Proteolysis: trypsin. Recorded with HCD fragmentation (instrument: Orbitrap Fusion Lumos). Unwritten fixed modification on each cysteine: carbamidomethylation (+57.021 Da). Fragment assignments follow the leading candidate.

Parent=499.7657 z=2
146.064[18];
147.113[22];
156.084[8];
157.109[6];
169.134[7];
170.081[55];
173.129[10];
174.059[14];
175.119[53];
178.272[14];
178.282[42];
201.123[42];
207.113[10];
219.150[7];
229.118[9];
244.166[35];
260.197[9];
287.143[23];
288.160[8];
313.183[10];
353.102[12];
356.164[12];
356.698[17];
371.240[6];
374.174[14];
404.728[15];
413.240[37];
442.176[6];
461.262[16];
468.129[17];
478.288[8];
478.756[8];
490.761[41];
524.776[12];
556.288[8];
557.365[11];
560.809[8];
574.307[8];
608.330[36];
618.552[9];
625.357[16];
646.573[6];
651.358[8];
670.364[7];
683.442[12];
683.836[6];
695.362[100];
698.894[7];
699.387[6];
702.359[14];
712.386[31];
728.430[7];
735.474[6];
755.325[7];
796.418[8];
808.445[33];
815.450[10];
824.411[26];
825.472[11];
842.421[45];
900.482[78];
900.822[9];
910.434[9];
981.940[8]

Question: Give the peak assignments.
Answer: y1 175.12, y3 478.29, y4 625.36, y4²⁺ 313.18, y5 712.39, y5²⁺ 356.70, y6 825.47, y6²⁺ 413.24, b1 174.06, b2 287.14, b3 374.17, b6 824.41, y1-H2O 157.11, y3-NH3 461.26, y4-NH3 608.33, y5-NH3 695.36, y6-NH3 808.45, y6-NH3²⁺ 404.73, b3-H2O 356.16, a1 146.06, a6 796.42, precursor-H2O²⁺ 490.76, LS-CO internal 173.13, LS internal 201.12

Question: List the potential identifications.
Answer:
1. [Acetyl]-MLSFFRR: very high

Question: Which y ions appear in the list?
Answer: y1, y3, y4, y5 and y6.

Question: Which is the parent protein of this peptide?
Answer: Band 4.1-like protein 5 (EPB41L5, Q9HCM4, Homo sapiens), residues 1 to 7.

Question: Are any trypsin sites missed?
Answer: Cleavage did not occur after R6; the total is 1.

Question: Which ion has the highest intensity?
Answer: m/z 695.362 is y5-NH3: the last 5 residues (SFFRR), charge 1+ after loss of ammonia.